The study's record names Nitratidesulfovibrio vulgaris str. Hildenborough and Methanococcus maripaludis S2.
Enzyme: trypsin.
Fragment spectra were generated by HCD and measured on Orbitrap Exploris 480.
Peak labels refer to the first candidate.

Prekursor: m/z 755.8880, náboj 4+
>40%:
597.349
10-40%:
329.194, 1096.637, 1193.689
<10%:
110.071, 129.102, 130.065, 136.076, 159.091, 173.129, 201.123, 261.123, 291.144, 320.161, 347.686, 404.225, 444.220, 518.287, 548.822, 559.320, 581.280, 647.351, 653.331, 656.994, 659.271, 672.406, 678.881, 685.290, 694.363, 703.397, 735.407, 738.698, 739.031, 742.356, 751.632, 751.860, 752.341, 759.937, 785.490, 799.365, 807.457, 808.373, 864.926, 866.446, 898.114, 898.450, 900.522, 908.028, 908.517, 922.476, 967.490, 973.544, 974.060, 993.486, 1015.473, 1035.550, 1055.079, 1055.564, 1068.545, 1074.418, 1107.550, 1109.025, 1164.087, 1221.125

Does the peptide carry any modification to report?
None to report.

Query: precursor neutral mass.
3019.523 Da, calculated as (m/z − 1.00728) × 4.

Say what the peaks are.
329.19 y3 +PGR, 444.22 y4 +D, 581.28 y5 +H, 291.14 y5++, 694.36 y6 +L, 347.69 y6++, 807.46 y7 +I, 404.23 y7++, 922.48 y8 +D, 1035.55 y9 +I, 518.29 y9++, 703.40 y13++, 759.94 y14++ +I, 974.06 y18++, 685.29 b5, 1074.42 b8 +EME, 659.27 b10++ +KD, 808.37 b13++ +GKI, 864.93 b14++ +L, 993.49 b17++ +GTV, 1107.55 b19++ +ID, 738.70 b19+++, 1164.09 b20++ +I, 898.11 b23+++ +LHD, 799.37 b13-H2O++, 751.63 precursor-NH3++++, 110.07 imm H, 136.08 imm Y, 739.03 b19+++ iso1, 898.45 b23+++ iso1

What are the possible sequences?
YRSYDEMEKDGKILGTVIDILHDPGR
Conf.: 99%
Looks chimeric with: SLELTTMALMTATK, 2+, precursor 755.90. Ions: 201.12 b2, 735.41 y7, 866.45 y8, 967.49 y9, 1068.55 y10